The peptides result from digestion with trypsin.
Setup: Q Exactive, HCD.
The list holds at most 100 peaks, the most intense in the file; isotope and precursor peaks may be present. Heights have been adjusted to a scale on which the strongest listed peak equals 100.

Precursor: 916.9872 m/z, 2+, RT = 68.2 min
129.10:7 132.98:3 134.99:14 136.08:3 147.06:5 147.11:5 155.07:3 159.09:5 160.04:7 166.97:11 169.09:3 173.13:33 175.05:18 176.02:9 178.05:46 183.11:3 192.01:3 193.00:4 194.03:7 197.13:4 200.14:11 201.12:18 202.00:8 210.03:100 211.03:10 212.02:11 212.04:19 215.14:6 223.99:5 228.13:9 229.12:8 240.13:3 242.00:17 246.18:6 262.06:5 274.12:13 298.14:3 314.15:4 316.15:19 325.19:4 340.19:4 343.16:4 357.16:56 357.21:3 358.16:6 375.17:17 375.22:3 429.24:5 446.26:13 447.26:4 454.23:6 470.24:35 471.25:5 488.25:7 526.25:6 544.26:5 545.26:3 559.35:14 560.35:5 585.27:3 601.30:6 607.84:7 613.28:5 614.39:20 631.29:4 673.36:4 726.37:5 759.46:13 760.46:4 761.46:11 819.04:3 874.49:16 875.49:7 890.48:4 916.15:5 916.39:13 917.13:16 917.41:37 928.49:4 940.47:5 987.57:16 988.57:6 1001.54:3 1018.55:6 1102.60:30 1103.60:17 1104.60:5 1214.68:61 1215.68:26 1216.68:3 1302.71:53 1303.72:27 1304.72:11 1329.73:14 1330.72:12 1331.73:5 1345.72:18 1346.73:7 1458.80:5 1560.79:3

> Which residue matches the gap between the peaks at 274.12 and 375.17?
Gap of 101.05 observed, consistent with residue mass 101.05 for threonine (T).

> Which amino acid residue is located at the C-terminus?
K (lysine).

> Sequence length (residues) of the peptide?
Residue count: 15.

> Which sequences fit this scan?
[Carbamyl]-MVTLMPVQEFPIEKK
ID confidence: 90%
Could also be: none close

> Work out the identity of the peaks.
1214.68 y10+
357.16 b3-H2O+
470.24 b4-H2O+
1215.68 y10+ M+1
614.39 y5+
1345.72 y11+
175.05 b1+
375.17 b3+
274.12 b2+
761.46 y6+
1346.73 y11+ M+1
129.10 y1-H2O+
488.25 b4+
607.84 y10++
601.30 int. PVQEF
358.16 b3-H2O+ M+1
454.23 int. PVQE
1018.55 y8+
147.06 a1+
147.11 y1+
1458.80 y12+
471.25 b4-H2O+ M+1
673.36 y11++
325.19 int. PVQ
1001.54 y8-NH3+
1216.68 y10+ M+2

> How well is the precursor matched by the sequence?
Using the theoretical m/z of 916.9861, one obtains an error of +1.2 ppm.